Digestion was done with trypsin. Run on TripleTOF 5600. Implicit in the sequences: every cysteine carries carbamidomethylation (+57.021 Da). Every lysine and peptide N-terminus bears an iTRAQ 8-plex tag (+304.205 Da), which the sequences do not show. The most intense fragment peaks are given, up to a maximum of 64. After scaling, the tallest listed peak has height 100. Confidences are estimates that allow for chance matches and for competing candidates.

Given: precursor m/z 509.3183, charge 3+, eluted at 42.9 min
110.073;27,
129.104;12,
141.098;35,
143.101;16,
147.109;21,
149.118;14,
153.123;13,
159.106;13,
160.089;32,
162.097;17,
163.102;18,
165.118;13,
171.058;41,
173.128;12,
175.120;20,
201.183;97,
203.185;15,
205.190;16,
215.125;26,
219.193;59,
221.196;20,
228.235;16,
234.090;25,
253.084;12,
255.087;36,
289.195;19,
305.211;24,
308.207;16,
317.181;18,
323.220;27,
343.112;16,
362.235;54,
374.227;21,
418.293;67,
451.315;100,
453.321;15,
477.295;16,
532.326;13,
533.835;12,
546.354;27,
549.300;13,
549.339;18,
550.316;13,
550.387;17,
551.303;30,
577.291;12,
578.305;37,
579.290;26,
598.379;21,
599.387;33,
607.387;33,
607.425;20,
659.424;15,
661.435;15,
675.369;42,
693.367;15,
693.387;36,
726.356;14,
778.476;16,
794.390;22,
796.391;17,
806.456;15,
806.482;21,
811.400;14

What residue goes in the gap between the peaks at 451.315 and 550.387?
The interval measures 99.072 and matches valine (V), residue mass 99.068.

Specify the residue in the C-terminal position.
K, that is, lysine.

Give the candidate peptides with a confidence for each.
LMGSILGVK
Confidence: almost certain, 99%

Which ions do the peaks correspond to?
451.315,y1
550.387,y2
418.293,b1
549.339,b2
693.387,b4
806.482,b5
675.369,b4-18
778.476,a5
305.211,cleaved tag

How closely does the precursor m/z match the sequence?
Expected m/z 509.3247; deviation -12.6 ppm.

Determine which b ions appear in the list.
b1, b2, b4 and b5.